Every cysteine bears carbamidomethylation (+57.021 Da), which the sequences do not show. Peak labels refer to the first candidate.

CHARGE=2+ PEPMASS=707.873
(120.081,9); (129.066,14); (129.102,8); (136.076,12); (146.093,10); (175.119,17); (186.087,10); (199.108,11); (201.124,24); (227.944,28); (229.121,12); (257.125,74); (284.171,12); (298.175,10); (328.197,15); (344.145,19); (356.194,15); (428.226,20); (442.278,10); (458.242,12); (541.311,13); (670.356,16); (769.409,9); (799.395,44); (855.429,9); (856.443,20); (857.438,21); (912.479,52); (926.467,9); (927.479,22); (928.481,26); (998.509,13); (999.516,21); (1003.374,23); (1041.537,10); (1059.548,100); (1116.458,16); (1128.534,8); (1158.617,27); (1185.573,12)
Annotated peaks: 284.171 y2 +HK; 428.226 y4 +GS; 541.311 y5 +L; 670.356 y6 +E; 799.395 y7 +E; 912.479 y8 +L; 1059.548 y9 +F; 1158.617 y10 +V; 129.066 b2 +AG; 257.125 b3 +Q; 356.194 b4 +V; 129.102 y1-H2O; 1041.537 y9-H2O; 328.197 a4; 186.087 internal-GQ; 120.081 imm. F
Peptide candidates:
1) AGQVFLEELGSHK, 0.99
Molecular formula: C63H99N17O20; Calculated monoisotopic mass: 1413.7252 Da; Matched intensity: 54%; Bond coverage: 9 of 12; Observed mass: 1413.731 Da

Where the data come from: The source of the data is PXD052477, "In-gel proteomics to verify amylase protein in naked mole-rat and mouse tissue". The study's record names Mus musculus and Heterocephalus glaber. The sample: extract: in-gel tryptic digest. Cleavage enzyme: trypsin. Tandem mass spectra were obtained on Orbitrap Exploris 480 by means of HCD fragmentation.